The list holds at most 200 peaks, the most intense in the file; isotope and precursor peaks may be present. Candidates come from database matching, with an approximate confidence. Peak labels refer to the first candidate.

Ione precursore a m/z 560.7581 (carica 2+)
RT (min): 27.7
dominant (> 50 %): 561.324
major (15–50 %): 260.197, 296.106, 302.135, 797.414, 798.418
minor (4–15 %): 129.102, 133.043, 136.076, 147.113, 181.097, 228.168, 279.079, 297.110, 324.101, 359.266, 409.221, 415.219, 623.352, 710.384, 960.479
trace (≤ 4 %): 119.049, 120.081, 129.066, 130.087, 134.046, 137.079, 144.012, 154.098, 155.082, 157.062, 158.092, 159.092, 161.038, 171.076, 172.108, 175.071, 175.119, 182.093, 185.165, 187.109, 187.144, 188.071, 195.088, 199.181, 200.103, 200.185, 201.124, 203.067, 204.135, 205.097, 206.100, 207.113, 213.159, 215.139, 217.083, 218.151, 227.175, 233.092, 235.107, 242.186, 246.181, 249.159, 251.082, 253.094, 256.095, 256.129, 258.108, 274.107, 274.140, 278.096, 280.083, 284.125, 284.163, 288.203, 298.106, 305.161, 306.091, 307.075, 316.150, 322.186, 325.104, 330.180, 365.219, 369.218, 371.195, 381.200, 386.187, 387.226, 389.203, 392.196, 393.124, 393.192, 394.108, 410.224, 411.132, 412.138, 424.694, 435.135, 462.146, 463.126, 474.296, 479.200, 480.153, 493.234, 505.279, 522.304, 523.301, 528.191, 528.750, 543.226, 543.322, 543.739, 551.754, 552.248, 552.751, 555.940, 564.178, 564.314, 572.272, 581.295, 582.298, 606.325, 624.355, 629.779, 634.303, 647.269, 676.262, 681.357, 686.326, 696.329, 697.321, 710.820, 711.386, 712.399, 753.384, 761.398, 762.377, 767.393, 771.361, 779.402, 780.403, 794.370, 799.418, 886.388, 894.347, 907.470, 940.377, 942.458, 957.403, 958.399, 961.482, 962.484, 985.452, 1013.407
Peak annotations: y1 = 175.119, y2 = 322.186, y3 = 409.221, y4 = 522.304, y5 = 623.352, y6 = 710.384, y7 = 797.414, y8 = 960.479, b2 = 324.101, b3 = 411.132, y1-NH3 = 158.092, y2-NH3 = 305.161, y3-NH3 = 392.196, y4-NH3 = 505.279, y5-NH3 = 606.325, y7-H2O = 779.402, b2-H2O = 306.091, b3-H2O = 393.124, b4-H2O = 480.153, a1 = 133.043, a2 = 296.106, precursor-H2O++ = 551.754, precursor-NH3++ = 552.248, internal-SS-H2O = 157.062, internal-SS = 175.071, internal-TL-CO = 187.144, internal-LS = 201.124, internal-SF-CO = 207.113, internal-TL = 215.139, internal-SF = 235.107, internal-SSTL = 389.203, immonium F = 120.081, immonium Y = 136.076, a1 isotope = 134.046, immonium Y isotope = 137.079, a2 isotope = 297.110, b2 isotope = 325.104, y3 isotope = 410.224, b3 isotope = 412.138, precursor-NH3++ isotope = 552.751, y5 isotope = 624.355, y6 isotope = 711.386, y7-H2O isotope = 780.403, y7 isotope = 798.418, y7 2nd isotope = 799.418, y8 isotope = 961.482, y8 2nd isotope = 962.484
Best match: C(cam)YSSTLSFR - 0.99
PTMs: carbamidomethylation on C1; Mass error: -0.2 ppm; Matched intensity: 42%; Backbone bonds with an ion: 8 of 8; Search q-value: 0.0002; From protein: LY6/PLAUR domain containing 4 (LYPD4, A0A9L0TMG4); Residues: 170-178; Protein's organism: Equus caballus; Measured neutral mass: 1119.502 Da; Residues the ladder does not order: none

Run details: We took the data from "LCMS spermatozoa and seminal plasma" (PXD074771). The sample comes from Equus caballus. Ejaculates separated into seminal plasma and sperm pellet; proteins digested and analysed by Vanquish nanoLC with Orbitrap Exploris 240 in DDA mode; Sequest HT search against horse UniProt proteome, 1% FDR. Conditions of this sample: material: seminal plasma. The digestion used trypsin. MS2 fragmentation method: HCD.